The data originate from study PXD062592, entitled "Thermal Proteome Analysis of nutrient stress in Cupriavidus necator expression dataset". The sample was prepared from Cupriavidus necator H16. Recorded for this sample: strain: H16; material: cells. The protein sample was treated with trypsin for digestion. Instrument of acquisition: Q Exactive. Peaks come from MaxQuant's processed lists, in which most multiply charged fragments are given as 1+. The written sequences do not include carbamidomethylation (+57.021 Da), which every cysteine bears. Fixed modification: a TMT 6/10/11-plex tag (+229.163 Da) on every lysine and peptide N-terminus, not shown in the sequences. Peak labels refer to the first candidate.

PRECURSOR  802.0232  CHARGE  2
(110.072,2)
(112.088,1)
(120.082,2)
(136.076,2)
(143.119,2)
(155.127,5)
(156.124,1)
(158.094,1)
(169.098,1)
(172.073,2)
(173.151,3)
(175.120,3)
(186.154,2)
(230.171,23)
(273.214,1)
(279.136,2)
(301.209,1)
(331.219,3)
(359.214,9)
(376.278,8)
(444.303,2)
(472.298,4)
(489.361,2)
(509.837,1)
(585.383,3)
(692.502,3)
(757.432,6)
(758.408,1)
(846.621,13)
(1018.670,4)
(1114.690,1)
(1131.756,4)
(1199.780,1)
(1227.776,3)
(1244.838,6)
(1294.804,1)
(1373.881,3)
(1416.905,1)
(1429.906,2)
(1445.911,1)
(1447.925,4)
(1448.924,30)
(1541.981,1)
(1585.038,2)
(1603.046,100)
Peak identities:
376.28 y(1)
489.36 y(2)
846.62 y(3)
1018.67 y(5)
509.84 y(5) 2+
1131.76 y(6)
1244.84 y(7)
359.21 b(1)
472.30 b(2)
585.38 b(3)
757.43 b(5)
1114.69 b(6)
1227.78 b(7)
331.22 a(1)
444.30 a(2)
1199.78 a(7)
1603.05 parent
230.17 cleaved tag
Candidate: EILGDKLK
Confidence: 0.99
Competing matches: none close
Modifications: only the fixed ones
Molecular formula: C65[13C]12H134N13[15N]3O19
Share of listed intensity explained: 70%
Bonds covered: 6 of 7
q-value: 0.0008
From protein: ATP-dependent Clp protease ATP-binding subunit (clpC2, Q0K1F3)
Residues: 864-871
Measured neutral mass: 1602.032 Da
Order not shown by the fragments: G4-D5